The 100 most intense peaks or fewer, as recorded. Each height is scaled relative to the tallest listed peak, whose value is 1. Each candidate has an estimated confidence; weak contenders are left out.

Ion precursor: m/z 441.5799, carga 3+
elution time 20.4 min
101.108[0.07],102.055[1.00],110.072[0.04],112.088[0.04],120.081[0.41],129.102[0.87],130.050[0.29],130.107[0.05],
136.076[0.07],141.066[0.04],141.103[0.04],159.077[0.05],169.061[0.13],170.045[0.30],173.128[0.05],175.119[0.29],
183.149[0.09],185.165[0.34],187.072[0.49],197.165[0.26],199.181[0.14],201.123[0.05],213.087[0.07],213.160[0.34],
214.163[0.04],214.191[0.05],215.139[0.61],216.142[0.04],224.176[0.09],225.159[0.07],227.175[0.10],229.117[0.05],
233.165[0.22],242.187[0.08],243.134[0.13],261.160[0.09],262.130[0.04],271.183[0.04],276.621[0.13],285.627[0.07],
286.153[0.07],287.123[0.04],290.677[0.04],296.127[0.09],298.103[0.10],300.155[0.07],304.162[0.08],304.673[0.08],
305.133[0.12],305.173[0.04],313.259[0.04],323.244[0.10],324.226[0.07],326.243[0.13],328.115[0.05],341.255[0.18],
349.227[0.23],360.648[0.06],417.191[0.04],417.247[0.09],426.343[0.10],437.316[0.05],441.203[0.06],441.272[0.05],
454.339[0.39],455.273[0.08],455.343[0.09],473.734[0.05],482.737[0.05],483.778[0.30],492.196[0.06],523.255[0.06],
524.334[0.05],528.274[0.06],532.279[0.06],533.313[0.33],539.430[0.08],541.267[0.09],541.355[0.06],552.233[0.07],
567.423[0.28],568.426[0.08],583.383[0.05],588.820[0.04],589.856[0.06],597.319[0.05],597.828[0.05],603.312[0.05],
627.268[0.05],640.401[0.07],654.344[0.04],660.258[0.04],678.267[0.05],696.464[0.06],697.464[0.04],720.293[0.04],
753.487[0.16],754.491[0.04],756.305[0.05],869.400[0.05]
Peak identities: [(175.119, "y1 +R"), (304.162, "y2 +E"), (417.247, "y3 +L"), (285.627, "y4++ +E[Cation:Al]"), (627.268, "y5 +G"), (756.305, "y6 +E"), (869.400, "y7 +L"), (242.187, "b2 +KL"), (341.255, "b3 +V"), (454.339, "b4 +I"), (567.423, "b5 +L"), (696.464, "b6 +E"), (753.487, "b7 +G"), (286.153, "y2-H2O"), (552.233, "y4-H2O"), (276.621, "y4-H2O++"), (305.133, "y5-H2O++"), (482.737, "y8-H2O++"), (588.820, "y10-H2O++"), (224.176, "b2-H2O"), (225.159, "b2-NH3"), (323.244, "b3-H2O"), (324.226, "b3-NH3"), (437.316, "b4-NH3"), (101.108, "a1"), (214.191, "a2"), (313.259, "a3"), (426.343, "a4"), (539.430, "a5"), (300.155, "int. LEG"), (326.243, "int. LVI"), (102.055, "imm. E"), (112.088, "imm. R-NH3"), (455.343, "b4 13C"), (568.426, "b5 13C"), (697.464, "b6 13C"), (754.491, "b7 13C")]
Best hit: KLVILEGELER and an aluminium ion in place of three protons (+23.958 Da), position not fixed by the fragments 0.90

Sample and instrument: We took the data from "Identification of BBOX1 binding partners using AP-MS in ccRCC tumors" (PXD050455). Sampled organism(s): Homo sapiens. Conditions of this sample: material: cell-derived xenograft tumor; extract: HA-agarose immunoprecipitate, tryptic digest. The proteins were cleaved with trypsin. MS2 spectra: HCD, acquired on Q Exactive HF.